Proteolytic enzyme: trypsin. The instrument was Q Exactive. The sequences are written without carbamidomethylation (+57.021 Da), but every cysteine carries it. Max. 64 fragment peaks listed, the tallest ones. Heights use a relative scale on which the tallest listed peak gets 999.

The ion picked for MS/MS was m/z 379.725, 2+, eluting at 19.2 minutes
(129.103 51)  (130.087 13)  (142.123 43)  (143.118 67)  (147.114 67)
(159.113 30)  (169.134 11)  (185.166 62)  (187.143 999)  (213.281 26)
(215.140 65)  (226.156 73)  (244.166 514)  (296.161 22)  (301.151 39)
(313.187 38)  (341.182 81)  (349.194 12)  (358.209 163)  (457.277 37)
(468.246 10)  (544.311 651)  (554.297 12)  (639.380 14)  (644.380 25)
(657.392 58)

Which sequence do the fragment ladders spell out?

The neutral mass is 757.435 Da for the 2+ precursor at m/z 379.725.

Reading the y ions from the C-terminus, with water plus a proton (19.018) as the start:
y1 147.114: +128.096 = K
y2 244.166: +97.052 = P
y3 358.209: +114.043 = N
y4 457.277: +99.068 = V
y5 544.311: +87.034 = S
y6 657.392: +113.081 = L/I
Last y ion to whole peptide (MH+): 101.05 = T

The peptide that matches is TLSVNPK, with a calculated mass of 757.433 Da. Caveat: nothing in these steps tells L from I.

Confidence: confident
What each peak is: a2 at 187.14; y5 at 544.31; y2 at 244.17; y3 at 358.21; y3-NH3 at 341.18; y2-H2O at 226.16; y1 at 147.11; b2 at 215.14; y6 at 657.39; y1-H2O at 129.10; internal SVN at 301.15; y4 at 457.28; y6-H2O at 639.38; y1-NH3 at 130.09